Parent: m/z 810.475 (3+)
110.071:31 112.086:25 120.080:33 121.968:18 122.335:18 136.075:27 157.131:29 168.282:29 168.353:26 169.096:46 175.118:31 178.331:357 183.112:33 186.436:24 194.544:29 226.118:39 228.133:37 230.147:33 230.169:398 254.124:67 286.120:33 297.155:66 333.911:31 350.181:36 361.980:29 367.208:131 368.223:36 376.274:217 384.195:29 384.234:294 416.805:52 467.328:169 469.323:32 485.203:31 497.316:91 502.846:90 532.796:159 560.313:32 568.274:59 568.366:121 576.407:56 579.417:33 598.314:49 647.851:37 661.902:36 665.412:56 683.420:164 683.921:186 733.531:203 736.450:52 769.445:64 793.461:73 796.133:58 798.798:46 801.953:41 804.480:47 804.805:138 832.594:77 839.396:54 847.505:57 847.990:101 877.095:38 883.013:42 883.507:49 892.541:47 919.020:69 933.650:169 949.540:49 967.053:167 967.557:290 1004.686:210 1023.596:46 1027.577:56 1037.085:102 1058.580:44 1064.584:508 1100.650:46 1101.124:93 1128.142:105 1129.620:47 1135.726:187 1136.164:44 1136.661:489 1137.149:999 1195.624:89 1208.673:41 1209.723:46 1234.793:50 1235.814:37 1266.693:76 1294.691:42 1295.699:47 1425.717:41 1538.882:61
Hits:
1. LNRLPAAGVGDMVMATVK(tmt)K(tmt): firm
PTMs: a TMT 6/10/11-plex tag on K18 and a TMT 6/10/11-plex tag on K19 | Formula: C101[13C]8H191N27[15N]2O28S2 | Monoisotopic mass: 2428.4064 Da | Backbone bonds with an ion: 15 of 18 | Measured neutral mass: 2428.403 Da
Labelled peaks: 112.09: imm R-NH3, 169.10: internal PA, 228.13: b2, 230.17: cleaved tag, 297.16: internal PAAG, 367.21: b3-NH3, 376.27: y1, 384.23: b3, 416.81: y3(2+), 467.33: y4(2+), 469.32: a4, 497.32: b4, 502.85: y5(2+), 532.80: b11(2+), 568.37: y6(2+), 598.31: b12(2+), 647.85: b13(2+), 665.41: b6, 683.42: y8(2+), 683.92: y8(2+) iso1, 733.53: y2, 736.45: b7, 769.45: y10(2+), 793.46: b8, 804.48: precursor-H2O(3+), 804.81: precursor-NH3(3+), 832.59: y3, 883.01: y13(2+), 883.51: y13(2+) iso1, 892.54: b9, 933.65: y4, 967.05: y15(2+), 967.56: y15(2+) iso1, 1004.69: y5, 1023.60: y16(2+), 1027.58: b18(2+), 1064.58: b11, 1135.73: y6, 1195.62: b12, 1234.79: y7, 1266.69: a13, 1294.69: b13, 1295.70: b13 iso1, 1425.72: b14

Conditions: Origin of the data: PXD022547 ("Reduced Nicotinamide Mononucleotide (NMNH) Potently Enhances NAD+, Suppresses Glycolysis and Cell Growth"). The sample is from Homo sapiens. Experimental condition: material: cultured cells. For digestion, trypsin was used. Fragmentation by HCD; spectra measured on Orbitrap Fusion Lumos.